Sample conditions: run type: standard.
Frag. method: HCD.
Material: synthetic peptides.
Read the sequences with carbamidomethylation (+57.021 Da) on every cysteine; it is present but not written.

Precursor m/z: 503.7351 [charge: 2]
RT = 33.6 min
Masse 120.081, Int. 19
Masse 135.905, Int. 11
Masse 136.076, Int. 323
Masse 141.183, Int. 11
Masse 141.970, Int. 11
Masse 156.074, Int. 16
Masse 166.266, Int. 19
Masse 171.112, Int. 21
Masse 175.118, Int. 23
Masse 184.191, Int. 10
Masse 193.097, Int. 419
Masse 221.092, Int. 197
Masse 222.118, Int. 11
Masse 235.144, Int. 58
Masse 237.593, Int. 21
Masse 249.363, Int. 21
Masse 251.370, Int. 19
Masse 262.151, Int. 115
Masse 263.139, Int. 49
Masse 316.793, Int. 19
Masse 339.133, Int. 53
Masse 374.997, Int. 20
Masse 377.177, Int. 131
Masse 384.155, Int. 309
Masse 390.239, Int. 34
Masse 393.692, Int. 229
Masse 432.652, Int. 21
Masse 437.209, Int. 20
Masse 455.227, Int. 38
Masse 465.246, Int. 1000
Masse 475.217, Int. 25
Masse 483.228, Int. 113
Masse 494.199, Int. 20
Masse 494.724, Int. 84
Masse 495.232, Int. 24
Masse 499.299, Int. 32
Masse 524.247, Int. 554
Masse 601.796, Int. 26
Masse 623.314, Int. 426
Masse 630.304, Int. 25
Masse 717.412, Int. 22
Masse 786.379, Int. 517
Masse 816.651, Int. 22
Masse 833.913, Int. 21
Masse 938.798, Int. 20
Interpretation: GYYVFDSR
Posterior probability: 99%
PTMs: none | Chemical formula: C47H63N11O14 | Monoisotopic mass: 1005.4556 Da | Precursor error: +0.1 ppm | Matched intensity: 70% | Bond coverage: 6 of 7 | Residues the ladder does not order: G1-Y2
Interpreted peaks: 120.081 is immonium F, 136.076 is immonium Y, 175.118 is y1, 193.097 is a2, 221.092 is b2, 235.144 is internal YV-CO, 262.151 is y2, 263.139 is internal YV, 377.177 is y3, 384.155 is b3, 393.692 is y6++, 455.227 is a4, 483.228 is b4, 494.724 is prec-H2O++, 524.247 is y4, 623.314 is y5, 786.379 is y6